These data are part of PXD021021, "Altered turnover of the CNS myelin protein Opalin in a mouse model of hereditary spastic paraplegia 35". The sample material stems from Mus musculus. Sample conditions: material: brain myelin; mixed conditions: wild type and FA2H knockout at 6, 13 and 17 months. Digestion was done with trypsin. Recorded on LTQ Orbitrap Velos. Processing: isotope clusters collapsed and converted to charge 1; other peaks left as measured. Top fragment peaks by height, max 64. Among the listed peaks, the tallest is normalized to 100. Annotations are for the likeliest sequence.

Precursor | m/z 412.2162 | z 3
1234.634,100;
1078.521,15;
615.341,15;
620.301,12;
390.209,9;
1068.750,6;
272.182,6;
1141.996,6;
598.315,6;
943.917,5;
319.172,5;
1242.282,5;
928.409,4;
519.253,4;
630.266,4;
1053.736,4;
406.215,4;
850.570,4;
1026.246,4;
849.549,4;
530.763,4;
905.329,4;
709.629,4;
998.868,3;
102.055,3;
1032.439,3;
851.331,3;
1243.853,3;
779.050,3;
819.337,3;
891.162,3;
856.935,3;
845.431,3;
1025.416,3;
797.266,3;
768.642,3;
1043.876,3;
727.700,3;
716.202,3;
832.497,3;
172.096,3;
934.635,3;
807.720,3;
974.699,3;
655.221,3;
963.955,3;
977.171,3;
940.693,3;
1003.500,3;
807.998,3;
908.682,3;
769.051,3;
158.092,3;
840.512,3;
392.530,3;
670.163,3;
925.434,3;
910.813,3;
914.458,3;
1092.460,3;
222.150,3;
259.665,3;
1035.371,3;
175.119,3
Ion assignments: {"Imm-E": 102.06, "y1-NH3": 158.09, "y1": 175.12, "b2(2+)": 222.15, "y3": 319.17, "y4": 390.21, "p-H2O(3+)": 406.22, "y5": 519.25, "b9(2+)": 530.76, "b4-NH3": 598.32, "b4": 615.34, "y6": 620.30, "b6": 845.43, "b8": 1003.50, "p": 1234.63}
Call: [TMT6plex]-GRGDTEASGR
Confidence: 99%
Mods: a TMT 6/10/11-plex tag on the N-terminus
Chemical formula: C45[13C]4H84N17[15N]O19
Precursor mass error: +0.2 ppm
Bond coverage: 7 of 9
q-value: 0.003
Organism: Mus musculus
Order not fixed by the main ion series: G1-R2, G3-D4